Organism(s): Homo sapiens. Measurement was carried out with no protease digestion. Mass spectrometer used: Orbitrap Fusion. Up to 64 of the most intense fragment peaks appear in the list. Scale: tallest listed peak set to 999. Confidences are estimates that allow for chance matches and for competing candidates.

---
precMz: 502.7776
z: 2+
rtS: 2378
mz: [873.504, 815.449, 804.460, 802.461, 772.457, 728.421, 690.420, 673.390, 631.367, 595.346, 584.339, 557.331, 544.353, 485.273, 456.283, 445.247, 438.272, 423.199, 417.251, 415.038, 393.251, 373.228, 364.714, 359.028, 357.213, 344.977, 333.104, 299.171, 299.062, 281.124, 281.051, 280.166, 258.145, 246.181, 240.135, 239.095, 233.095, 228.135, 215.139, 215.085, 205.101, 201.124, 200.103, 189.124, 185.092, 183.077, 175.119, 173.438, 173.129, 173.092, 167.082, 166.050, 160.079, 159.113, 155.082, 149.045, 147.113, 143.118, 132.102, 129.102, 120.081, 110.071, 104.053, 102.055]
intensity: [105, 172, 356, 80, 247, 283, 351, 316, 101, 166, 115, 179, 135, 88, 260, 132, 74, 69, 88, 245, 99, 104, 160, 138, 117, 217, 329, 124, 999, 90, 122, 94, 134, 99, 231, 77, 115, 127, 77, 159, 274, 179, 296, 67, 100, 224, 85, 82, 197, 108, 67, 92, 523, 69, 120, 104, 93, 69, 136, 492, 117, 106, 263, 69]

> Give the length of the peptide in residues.
9 residues.

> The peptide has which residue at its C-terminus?
Leucine or isoleucine [L/I].

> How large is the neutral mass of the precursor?
First m/z − 1.00728, then × 2: 1003.541 Da.

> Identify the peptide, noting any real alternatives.
- MTVEKVQGI, high

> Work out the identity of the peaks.
102.06 = imm(E); 104.05 = imm(M); 132.10 = y1; 189.12 = y2; 205.10 = a2; 215.09 = b2-H2O; 233.10 = b2; 299.17 = y3-H2O; 544.35 = y5; 673.39 = y6; 772.46 = y7; 873.50 = y8

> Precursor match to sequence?
Calculation gives m/z 502.7759, hence an error of +3.4 ppm.